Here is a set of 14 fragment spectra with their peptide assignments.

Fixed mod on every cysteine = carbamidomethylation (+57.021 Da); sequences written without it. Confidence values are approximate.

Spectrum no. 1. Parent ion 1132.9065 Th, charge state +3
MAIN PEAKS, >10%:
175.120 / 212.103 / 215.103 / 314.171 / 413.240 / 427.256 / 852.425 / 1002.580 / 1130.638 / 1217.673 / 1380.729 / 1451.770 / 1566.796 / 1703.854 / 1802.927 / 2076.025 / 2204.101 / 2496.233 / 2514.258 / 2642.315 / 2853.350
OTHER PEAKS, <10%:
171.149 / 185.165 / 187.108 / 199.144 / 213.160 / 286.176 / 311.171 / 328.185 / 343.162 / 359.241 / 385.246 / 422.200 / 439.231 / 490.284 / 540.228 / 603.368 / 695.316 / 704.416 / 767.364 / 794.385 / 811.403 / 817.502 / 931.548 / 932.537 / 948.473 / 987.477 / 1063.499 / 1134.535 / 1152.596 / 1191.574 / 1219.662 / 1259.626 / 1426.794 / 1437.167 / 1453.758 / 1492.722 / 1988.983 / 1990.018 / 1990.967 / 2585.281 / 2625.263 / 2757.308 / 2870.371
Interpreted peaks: 175.120 y1+, 359.241 y3+, 490.284 y4+, 603.368 y5+, 704.416 y6+, 817.502 y7+, 931.548 y8+, 1002.580 y9+, 1130.638 y10+, 1217.673 y11+, 1380.729 y12+, 1451.770 y13+, 1566.796 y14+, 1703.854 y15+, 852.425 y15++, 1802.927 y16+, 1988.983 y17+, 2076.025 y18+, 2204.101 y20+, 2514.258 y23+, 2585.281 y24+, 2642.315 y25+, 2757.308 y26+, 1492.722 y28++, 215.103 b2+, 314.171 b3+, 413.240 b4+, 2496.233 y23-H2O+, 2625.263 y25-NH3+, 2853.350 y27-H2O+, 187.108 a2+, 286.176 a3+, 385.246 a4+, 171.149 int(VV-CO), 185.165 int(VL-CO), 199.144 int(VV), 212.103 int(PN), 213.160 int(VL), 311.171 int(PNV), 343.162 int(LND), 427.256 int(DVVL), 439.231 int(PNVGA)
Possible sequences:
* VDVVLNDGAPNVGASWVHDAYSQANLTLMALR (99%)
Modifications: none
Bond coverage: 25 of 31
Protein's organism: Cricetulus griseus

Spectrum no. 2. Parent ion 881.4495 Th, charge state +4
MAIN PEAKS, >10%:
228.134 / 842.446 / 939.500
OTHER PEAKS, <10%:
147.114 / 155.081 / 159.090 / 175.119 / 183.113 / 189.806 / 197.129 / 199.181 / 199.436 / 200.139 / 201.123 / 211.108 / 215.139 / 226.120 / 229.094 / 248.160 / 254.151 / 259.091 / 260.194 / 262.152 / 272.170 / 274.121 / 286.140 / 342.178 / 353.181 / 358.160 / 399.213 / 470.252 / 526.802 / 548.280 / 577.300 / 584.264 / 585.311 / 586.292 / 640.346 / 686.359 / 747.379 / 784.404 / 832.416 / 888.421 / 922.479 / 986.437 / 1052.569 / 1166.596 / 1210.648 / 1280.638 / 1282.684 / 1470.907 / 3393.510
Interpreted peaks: 175.119 y1+, 262.152 y2+, 399.213 y3+, 585.311 y5+, 686.359 y6+, 842.446 y8+, 939.500 y9+, 470.252 y9++, 1052.569 y10+, 526.802 y10++, 228.134 b2+, 922.479 y9-NH3+, 211.108 b2-NH3+, 1166.596 b11-NH3+, 200.139 a2+, 155.081 int(PG), 183.113 int(VT-H2O), 197.129 int(TI-H2O), 201.123 int(VT), 215.139 int(TI), 229.094 int(NN), 254.151 int(PGV), 259.091 int(EE), 286.140 int(IGD), 342.178 int(LNN), 358.160 int(IED)
Possible sequences:
* LNIGDLQATKETIEDVEEMLNNLPGVTSVHSR (90%)
Modifications: none
Bond coverage: 9 of 31

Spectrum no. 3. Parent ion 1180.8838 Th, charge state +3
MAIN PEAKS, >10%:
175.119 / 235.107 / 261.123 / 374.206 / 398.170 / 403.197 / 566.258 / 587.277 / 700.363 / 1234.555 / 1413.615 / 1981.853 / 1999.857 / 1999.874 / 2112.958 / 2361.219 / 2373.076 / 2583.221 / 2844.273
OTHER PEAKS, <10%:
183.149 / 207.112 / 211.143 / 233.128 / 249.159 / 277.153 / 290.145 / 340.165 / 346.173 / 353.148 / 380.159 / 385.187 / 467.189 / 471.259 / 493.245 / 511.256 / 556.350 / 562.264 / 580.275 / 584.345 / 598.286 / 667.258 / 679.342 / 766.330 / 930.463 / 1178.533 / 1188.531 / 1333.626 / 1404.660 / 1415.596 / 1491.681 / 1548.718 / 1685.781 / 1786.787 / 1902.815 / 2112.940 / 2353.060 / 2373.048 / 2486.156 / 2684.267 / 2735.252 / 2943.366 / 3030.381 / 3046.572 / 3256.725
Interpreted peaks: 175.119 y1+, 290.145 y2+, 587.277 y5+, 700.363 y6+, 930.463 y8+, 1234.555 y11+, 1333.626 y12+, 1404.660 y13+, 1491.681 y14+, 1548.718 y15+, 1685.781 y16+, 1902.815 y18+, 1999.874 y19+, 2112.958 y20+, 2373.076 y22+, 2486.156 y23+, 2583.221 y24+, 2684.267 y25+, 2844.273 y26+, 2943.366 y27+, 3030.381 y28+, 235.107 b2+, 398.170 b3+, 511.256 b4+, 598.286 b5+, 1981.853 y19-H2O+, 1178.533 y22-NH3++, 380.159 b3-H2O+, 493.245 b4-H2O+, 580.275 b5-H2O+, 679.342 b6-H2O+, 207.112 a2+, 183.149 int(PL-CO), 211.143 int(PL), 233.128 int(PY-CO), 249.159 int(YL-CO), 261.123 int(PY), 277.153 int(YL), 374.206 int(LPY), 471.259 int(PLPY), 584.345 int(PLPYI)
Possible sequences:
* SFYLSVCTPLPYIPGCHGSAVGSCMVLPAEDR (99%)
Modifications: only the fixed ones
Bond coverage: 23 of 31

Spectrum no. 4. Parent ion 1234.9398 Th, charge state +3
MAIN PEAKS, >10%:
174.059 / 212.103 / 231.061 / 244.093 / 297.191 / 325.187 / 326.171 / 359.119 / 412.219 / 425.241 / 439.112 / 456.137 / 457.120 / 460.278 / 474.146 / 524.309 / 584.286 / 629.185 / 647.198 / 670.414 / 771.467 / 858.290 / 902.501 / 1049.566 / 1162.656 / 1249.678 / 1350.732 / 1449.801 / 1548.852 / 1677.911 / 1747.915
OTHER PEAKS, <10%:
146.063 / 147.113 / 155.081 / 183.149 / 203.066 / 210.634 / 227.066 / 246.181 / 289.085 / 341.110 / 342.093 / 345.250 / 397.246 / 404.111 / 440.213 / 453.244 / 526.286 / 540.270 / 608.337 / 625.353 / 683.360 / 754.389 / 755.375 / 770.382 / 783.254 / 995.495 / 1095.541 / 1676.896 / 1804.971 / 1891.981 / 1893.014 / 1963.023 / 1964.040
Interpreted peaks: 147.113 y1+, 246.181 y2+, 345.250 y3+, 460.278 y4+, 670.414 y6+, 771.467 y7+, 902.501 y8+, 1049.566 y9+, 1162.656 y10+, 1249.678 y11+, 625.353 y11++, 1350.732 y12+, 1449.801 y13+, 1548.852 y14+, 1804.971 y18+, 174.059 b1+, 289.085 b2+, 404.111 b3+, 647.198 b5+, 858.290 b8+, 629.185 b5-H2O+, 783.254 b7-H2O+, 146.063 a1+, 155.081 int(PG), 203.066 int(DD-CO), 212.103 int(PGG), 231.061 int(DD), 244.093 int(DQ), 325.187 int(PVQ), 326.171 int(PLD), 359.119 int(DDQ), 397.246 int(ISPV), 412.219 int(SPVQ), 425.241 int(PLDV), 453.244 int(PVQQ), 474.146 int(DDQD), 524.309 int(PLDVV), 584.286 int(PVQQM)
Possible sequences:
* (+42.01)-MDDQDPGGISPVQQMVASGAGAVVTSLFMTPLDVVK (99%)
Modifications: acetylation on the N-terminus
Bond coverage: 19 of 35
Protein's organism: Cricetulus griseus

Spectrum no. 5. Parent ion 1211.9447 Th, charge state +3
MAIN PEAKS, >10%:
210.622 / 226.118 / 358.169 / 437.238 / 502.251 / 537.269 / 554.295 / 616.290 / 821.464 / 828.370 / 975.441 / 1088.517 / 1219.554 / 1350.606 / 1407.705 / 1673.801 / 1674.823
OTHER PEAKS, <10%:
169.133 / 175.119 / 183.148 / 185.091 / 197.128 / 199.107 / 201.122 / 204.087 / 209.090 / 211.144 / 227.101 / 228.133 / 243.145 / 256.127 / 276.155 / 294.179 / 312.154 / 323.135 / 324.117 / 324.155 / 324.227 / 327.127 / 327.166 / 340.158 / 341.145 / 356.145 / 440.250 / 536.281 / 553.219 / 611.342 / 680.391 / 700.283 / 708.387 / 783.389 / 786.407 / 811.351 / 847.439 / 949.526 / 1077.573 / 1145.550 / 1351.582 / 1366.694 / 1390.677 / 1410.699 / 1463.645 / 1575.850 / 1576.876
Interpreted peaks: 276.155 y2+, 502.251 y4+, 616.290 y5+, 828.370 y7+, 975.441 y8+, 1088.517 y9+, 1219.554 y10+, 1350.606 y11+, 1673.801 y14+, 243.145 b2+, 358.169 b3+, 554.295 b5+, 811.351 y7-NH3+, 226.118 b2-NH3+, 340.158 b3-H2O+, 341.145 b3-NH3+, 536.281 b5-H2O+, 537.269 b5-NH3+, 1077.573 b20-NH3++, 169.133 int(PV-CO), 183.148 int(PL-CO), 197.128 int(PV), 199.107 int(PE-CO), 209.090 int(PE-H2O), 211.144 int(PL), 227.101 int(PE), 294.179 int(PVP), 312.154 int(DPV), 324.155 int(PPE), 324.227 int(PLL), 327.127 int(PDN), 356.145 int(PEE), 437.238 int(PPEL), 440.250 int(KDPV), 553.219 int(PDNPE), 611.342 int(PELTGL)
Possible sequences:
* NKDPVPPELTGLLQQSQDPLLMMLFPDNPEEK (90%)
Modifications: none
Bond coverage: 12 of 31
Protein's organism: Cricetulus griseus

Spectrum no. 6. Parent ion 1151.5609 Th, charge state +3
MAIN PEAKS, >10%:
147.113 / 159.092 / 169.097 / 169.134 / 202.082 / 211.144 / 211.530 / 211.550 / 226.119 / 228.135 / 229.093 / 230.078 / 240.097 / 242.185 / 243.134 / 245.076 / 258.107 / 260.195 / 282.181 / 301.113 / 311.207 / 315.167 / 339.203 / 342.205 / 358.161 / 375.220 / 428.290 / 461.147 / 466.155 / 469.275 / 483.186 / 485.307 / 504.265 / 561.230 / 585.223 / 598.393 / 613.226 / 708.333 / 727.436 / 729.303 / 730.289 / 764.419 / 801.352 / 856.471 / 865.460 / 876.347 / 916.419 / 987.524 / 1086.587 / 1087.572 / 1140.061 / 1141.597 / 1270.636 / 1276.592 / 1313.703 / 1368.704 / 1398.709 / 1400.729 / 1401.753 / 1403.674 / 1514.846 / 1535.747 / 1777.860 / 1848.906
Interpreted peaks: 147.113 y1+, 260.195 y2+, 375.220 y3+, 504.265 y4+, 764.419 y6+, 865.460 y7+, 1141.597 y9+, 1270.636 y10+, 1398.709 y11+, 1535.747 y12+, 1777.860 y14+, 1848.906 y15+, 1140.061 y19++, 1403.674 y24++, 242.185 y2-H2O+, 483.186 b5-NH3+
Possible sequences:
* GVDNNFADELVELSTALEHQEYITFLEDLK (90%)
Modifications: none
Bond coverage: 14 of 29
Likely interfering peptide: EQYGTWEMLCGNEVQILSNLVMEELGPALK/3 at m/z 1151.22, with 258.107 b2+, 485.307 y5+, 856.471 y8+, 1313.703 y12+, 1400.729 y13+

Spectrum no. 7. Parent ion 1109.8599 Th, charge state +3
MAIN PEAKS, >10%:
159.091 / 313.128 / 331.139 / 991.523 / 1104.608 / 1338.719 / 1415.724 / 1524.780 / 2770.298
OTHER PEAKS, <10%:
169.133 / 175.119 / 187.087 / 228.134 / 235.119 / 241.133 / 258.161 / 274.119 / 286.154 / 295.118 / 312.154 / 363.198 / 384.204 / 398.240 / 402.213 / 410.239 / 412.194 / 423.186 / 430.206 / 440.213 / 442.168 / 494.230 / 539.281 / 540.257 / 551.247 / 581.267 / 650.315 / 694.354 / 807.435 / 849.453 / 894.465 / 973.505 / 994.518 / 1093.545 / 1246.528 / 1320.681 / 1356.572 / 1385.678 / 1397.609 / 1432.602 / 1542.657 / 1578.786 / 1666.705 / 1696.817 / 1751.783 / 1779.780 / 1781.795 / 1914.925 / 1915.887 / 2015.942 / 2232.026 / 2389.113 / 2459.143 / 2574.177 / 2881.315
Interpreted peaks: 175.119 y1+, 363.198 y3+, 581.267 y5+, 694.354 y6+, 807.435 y7+, 894.465 y8+, 991.523 y9+, 1104.608 y10+, 1338.719 y12+, 1524.780 y14+, 1696.817 y16+, 2015.942 y19+, 2232.026 y21+, 2459.143 y24+, 2574.177 y25+, 2770.298 y27+, 331.139 b3+, 430.206 b4+, 973.505 y9-H2O+, 2881.315 y28-NH3+, 313.128 b3-H2O+, 412.194 b4-H2O+, 540.257 b5-H2O+, 402.213 a4+, 228.134 int(VQ), 235.119 int(PH), 258.161 int(WV-CO), 274.119 int(SW), 286.154 int(WV), 312.154 int(PVD), 440.213 int(QPVD), 539.281 int(PVDAGV), 159.091 immonium W
Possible sequences:
* GSWVQPVDAGVSETSMGDGEPHIPSLLSMSTR (99%)
Modifications: none
Bond coverage: 18 of 31

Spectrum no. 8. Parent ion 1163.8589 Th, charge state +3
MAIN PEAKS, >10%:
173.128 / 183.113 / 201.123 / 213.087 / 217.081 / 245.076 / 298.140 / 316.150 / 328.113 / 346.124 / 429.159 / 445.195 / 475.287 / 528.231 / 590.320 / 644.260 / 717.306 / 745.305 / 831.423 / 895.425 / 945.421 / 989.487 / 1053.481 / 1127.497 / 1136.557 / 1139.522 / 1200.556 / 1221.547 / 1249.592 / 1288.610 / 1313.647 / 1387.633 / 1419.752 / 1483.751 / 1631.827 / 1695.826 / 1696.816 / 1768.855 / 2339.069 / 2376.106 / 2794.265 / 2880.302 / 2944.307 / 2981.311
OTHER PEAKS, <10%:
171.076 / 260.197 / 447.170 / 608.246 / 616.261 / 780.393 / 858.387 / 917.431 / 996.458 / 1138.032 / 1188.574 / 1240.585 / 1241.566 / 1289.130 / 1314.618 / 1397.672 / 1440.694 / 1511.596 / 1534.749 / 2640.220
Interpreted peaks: 260.197 y2+, 475.287 y4+, 590.320 y5+, 895.425 y8+, 996.458 y9+, 1053.481 y10+, 1200.556 y11+, 1313.647 y12+, 1483.751 y14+, 1695.826 y16+, 2339.069 y21+, 2640.220 y24+, 2944.307 y27+, 201.123 b2+, 316.150 b3+, 445.195 b4+, 831.423 y8-CH4SO+, 989.487 y10-CH4SO+, 1136.557 y11-CH4SO+, 1419.752 y14-CH4SO+, 1631.827 y16-CH4SO+, 183.113 b2-H2O+, 298.140 b3-H2O+, 528.231 b5-H2O+, 173.128 a2+, 328.113 int(TDE-H2O), 346.124 int(TDE), 447.170 int(TDET), 1696.816 y16+ isotope
Possible sequences:
* VTDETSGCSLTCAQFHPDGLIFGTGTM(+15.99)DSQIK (99%)
Modifications: oxidation on M27
Bond coverage: 16 of 31

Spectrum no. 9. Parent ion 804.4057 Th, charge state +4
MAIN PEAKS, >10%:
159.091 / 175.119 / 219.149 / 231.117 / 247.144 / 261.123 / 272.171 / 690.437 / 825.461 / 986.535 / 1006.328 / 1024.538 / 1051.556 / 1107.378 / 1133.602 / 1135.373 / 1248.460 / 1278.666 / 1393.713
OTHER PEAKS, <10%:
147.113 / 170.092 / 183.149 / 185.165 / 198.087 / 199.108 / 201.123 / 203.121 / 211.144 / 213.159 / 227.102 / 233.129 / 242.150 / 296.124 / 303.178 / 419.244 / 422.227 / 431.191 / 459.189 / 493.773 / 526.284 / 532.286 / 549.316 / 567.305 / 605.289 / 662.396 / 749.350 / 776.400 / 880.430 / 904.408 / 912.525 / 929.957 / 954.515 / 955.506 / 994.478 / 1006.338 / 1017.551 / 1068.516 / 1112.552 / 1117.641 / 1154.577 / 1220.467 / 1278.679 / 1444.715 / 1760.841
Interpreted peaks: 147.113 y1+, 422.227 y4+, 1112.552 y10+, 880.430 y16++, 929.957 y17++, 994.478 y18++, 213.159 b2+, 912.525 b9+, 159.091 y3-H2O++, 211.144 b4-NH3++, 185.165 a2+
Possible sequences:
* VLKPNFAAAWEEVGDAFEKEETFALSSTK (90%)
Modifications: none
Bond coverage: 8 of 28

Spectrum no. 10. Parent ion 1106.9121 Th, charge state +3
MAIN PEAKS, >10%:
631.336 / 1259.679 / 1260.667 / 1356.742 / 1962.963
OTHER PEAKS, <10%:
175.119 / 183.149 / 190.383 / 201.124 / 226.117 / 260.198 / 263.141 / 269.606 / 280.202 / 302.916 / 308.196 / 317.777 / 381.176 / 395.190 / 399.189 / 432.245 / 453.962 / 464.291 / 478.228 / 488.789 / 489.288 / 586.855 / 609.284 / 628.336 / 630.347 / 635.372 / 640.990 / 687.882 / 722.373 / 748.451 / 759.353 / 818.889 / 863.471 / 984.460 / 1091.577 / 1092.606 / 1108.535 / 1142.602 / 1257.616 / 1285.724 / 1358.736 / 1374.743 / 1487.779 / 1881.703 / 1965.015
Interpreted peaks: 260.198 y2+, 635.372 y5+, 748.451 y6+, 863.471 y7+, 432.245 y7++, 1091.577 y9+, 1259.679 y11+, 630.347 y11++, 1356.742 y12+, 399.189 b4+, 631.336 b12++, 1374.743 b13+, 687.882 b13++, 1962.963 b19+, 381.176 b4-H2O+, 478.228 b5-H2O+, 201.124 int(SI), 308.196 int(PPI), 395.190 int(PPAE), 609.284 int(PPAEVD)
Possible sequences:
* (-17.03)-QSISPPIPHLHALLTSGDDPPAEVDIFDLLK (90%)
Modifications: cyclisation to pyroglutamate on the N-terminus
Bond coverage: 10 of 30

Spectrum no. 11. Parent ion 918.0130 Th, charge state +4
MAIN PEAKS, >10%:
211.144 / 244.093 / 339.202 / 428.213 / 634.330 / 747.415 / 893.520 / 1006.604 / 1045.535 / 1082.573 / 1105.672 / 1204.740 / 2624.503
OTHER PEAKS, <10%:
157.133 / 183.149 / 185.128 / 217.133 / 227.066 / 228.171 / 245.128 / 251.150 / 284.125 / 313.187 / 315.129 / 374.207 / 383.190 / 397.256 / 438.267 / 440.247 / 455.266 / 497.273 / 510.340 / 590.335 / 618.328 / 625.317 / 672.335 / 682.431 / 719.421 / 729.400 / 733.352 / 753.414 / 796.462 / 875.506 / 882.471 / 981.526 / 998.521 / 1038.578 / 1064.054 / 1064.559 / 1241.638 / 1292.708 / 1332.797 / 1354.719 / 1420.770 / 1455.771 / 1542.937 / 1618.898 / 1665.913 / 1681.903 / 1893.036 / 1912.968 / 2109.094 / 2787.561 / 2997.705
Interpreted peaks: 397.256 y3+, 510.340 y4+, 682.431 y6+, 796.462 y7+, 893.520 y8+, 1006.604 y9+, 1105.672 y10+, 1204.740 y11+, 1332.797 y12+, 1542.937 y14+, 2624.503 y24+, 875.506 y24+++, 2787.561 y25+, 2997.705 y27+, 185.128 b2+, 313.187 b3+, 428.213 b4+, 672.335 b6+, 882.471 b8+, 1045.535 b9+, 1912.968 b17+, 1064.054 b19++, 2109.094 b19-H2O+, 157.133 a2+, 183.149 int(PL-CO), 211.144 int(PL), 217.133 int(PF-CO), 244.093 int(QD), 245.128 int(PF), 251.150 int(LH), 284.125 int(PGE), 315.129 int(AQD), 339.202 int(PLQ), 374.207 int(PLY), 383.190 int(PGEV), 440.247 int(TPLQ), 455.266 int(PFPL), 497.273 int(PNTAL), 618.328 int(PFPLY), 625.317 int(PGEVLE), 634.330 int(PNTALH), 1064.559 b19++ isotope
Possible sequences:
* LAQDPFPLYPGEVLEKDITPLQVVLPNTALHLK (99%)
Modifications: none
Bond coverage: 17 of 32

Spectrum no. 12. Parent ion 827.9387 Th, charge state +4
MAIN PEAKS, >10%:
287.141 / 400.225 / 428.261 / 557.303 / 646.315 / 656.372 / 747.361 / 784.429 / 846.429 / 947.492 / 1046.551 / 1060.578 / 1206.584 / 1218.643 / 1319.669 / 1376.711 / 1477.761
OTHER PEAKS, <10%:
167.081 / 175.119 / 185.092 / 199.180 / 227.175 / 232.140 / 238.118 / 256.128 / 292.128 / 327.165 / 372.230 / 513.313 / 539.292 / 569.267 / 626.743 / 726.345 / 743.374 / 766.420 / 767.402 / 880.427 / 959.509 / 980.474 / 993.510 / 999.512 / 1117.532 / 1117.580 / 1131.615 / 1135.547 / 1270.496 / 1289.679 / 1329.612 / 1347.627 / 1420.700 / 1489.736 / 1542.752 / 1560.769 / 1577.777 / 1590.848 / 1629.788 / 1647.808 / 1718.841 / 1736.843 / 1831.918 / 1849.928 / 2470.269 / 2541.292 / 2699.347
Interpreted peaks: 175.119 y1+, 232.140 y2+, 428.261 y4+, 557.303 y5+, 656.372 y6+, 784.429 y7+, 947.492 y8+, 1060.578 y9+, 1131.615 y10+, 1218.643 y11+, 1289.679 y12+, 1376.711 y13+, 1477.761 y14+, 1590.848 y15+, 2470.269 y25+, 2541.292 y26+, 2699.347 y28+, 287.141 b2+, 400.225 b3+, 513.313 b4+, 539.292 y5-H2O+, 766.420 y7-H2O+, 767.402 y7-NH3+, 372.230 a3+, 167.081 int(PS-H2O), 185.092 int(PS), 199.180 int(LL-CO), 227.175 int(LL), 238.118 int(PSA-H2O), 256.128 int(PSA), 292.128 int(YQ), 327.165 int(PSAA)
Possible sequences:
* (+42.01)-MLLLPSAAGGQGTAVTHALTSASALYQVEPVGR (99%)
Modifications: acetylation on the N-terminus
Bond coverage: 20 of 32
Protein's organism: Cricetulus griseus

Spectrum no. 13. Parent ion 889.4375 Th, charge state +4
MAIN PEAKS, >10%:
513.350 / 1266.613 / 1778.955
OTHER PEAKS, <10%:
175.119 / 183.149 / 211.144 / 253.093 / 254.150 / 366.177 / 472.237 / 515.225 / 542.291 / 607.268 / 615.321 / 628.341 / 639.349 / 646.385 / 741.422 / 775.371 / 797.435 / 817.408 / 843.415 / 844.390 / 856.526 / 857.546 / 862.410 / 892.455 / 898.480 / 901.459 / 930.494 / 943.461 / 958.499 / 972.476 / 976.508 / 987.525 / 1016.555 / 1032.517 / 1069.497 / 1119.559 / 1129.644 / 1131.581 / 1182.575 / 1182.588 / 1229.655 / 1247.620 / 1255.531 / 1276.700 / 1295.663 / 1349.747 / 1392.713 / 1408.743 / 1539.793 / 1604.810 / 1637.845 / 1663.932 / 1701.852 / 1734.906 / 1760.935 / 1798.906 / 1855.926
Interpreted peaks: 175.119 y1+, 628.341 y5+, 741.422 y6+, 901.459 y7+, 972.476 y8+, 1119.559 y9+, 1247.620 y10+, 1604.810 y13+, 1701.852 y14+, 1798.906 y15+, 1855.926 y16+, 253.093 b2+, 366.177 b3+, 843.415 b8+, 1069.497 b10+, 1182.575 b11+, 1295.663 b12+, 1408.743 b13+, 1539.793 b14+, 615.321 y10-H2O++, 1637.845 y14-CH4SO+, 1734.906 y15-CH4SO+, 607.268 int(PPPGEE)
Possible sequences:
* DHLPPPGEEPLILMCGPPPM(+15.99)IQFACLPNLER (98%)
Modifications: oxidation on M20
Bond coverage: 19 of 30

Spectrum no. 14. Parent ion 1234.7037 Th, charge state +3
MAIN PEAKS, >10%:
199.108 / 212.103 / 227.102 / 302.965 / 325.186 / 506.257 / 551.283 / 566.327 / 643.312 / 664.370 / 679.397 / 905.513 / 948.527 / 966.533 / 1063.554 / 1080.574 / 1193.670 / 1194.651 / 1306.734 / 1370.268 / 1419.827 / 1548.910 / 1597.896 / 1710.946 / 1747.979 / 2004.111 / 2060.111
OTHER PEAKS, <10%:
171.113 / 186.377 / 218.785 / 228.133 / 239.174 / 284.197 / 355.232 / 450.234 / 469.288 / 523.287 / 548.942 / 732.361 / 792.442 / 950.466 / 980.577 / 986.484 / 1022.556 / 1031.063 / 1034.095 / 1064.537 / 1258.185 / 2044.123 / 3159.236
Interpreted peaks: 506.257 y6+, 643.312 y7+, 966.533 y10+, 1080.574 y11+, 1193.670 y12+, 1306.734 y13+, 1419.827 y14+, 1747.979 y17+, 2060.111 y21+, 171.113 b2+, 284.197 b3+, 948.527 y10-H2O+, 1063.554 y11-NH3+, 199.108 int(PE-CO), 212.103 int(PN), 227.102 int(PE), 228.133 int(NI), 325.186 int(PNI), 355.232 int(ILQ), 551.283 int(PEPNI), 566.327 int(PNILQ)
Possible sequences:
* GLLPEPNILQLLNNLGPSASLQLLLNPLLHGGTSGK (90%)
Modifications: none
Bond coverage: 11 of 35

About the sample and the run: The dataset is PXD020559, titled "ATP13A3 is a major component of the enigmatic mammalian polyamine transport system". Species of origin: Cricetulus griseus. The study asks why mutant Chinese hamster ovary cells (CHO-MG) take up less polyamine and resist the polyamine synthesis inhibitor MGBG. Label-free membrane proteomics compared four biological replicates each of wild-type CHO and CHO-MG cells, alongside genome sequencing and knockdown or complementation of ATP13A3. The protease used was trypsin. The experiment used Q Exactive HF as its mass spectrometer. The peak lists were processed by MaxQuant, which moves fragments of known charge to their 1+ m/z.